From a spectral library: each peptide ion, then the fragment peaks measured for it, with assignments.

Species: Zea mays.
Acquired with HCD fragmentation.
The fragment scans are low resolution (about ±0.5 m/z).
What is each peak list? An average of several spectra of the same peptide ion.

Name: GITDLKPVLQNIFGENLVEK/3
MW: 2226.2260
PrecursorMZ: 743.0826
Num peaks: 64
129.48 249
143.16 433 a2
147.20 63 y1
171.11 137 b2
200.22 93
217.15 96
242.22 87
243.16 87
258.18 77 y2-H2O
276.22 78 y2
301.16 64
375.30 125 y3
387.27 94 b4
414.29 69
438.37 148
448.29 63
472.33 71 a5
500.40 118 b5
533.41 103 b10^2+
544.36 63
552.42 63
561.42 89
566.49 81
581.68 72
590.51 105 b11^2+
602.48 97 y5
615.44 69
632.53 75
647.11 71
654.52 63
660.46 97
680.53 92
731.52 88 y6
767.58 97
788.52 487 y7
789.49 180 y7 isotope
790.52 92
791.57 102 y14-H2O^2+
793.59 76
824.58 155 b8
825.57 65 b8 isotope
864.71 63 y15^2+
895.64 93
920.69 92
935.61 999 y8
936.60 348 y8 isotope
937.64 311
938.60 109
1009.63 99
1029.37 64 y18^2+
1034.65 104
1035.64 109
1045.61 66
1046.63 84
1048.67 116 y9
1065.74 137 b10
1066.72 68 b10 isotope
1083.60 70
1162.67 149 y10
1163.64 73 y10 isotope
1164.67 65
1165.70 68
1179.74 173 b11
1180.75 113 b11 isotope
ID confidence: confident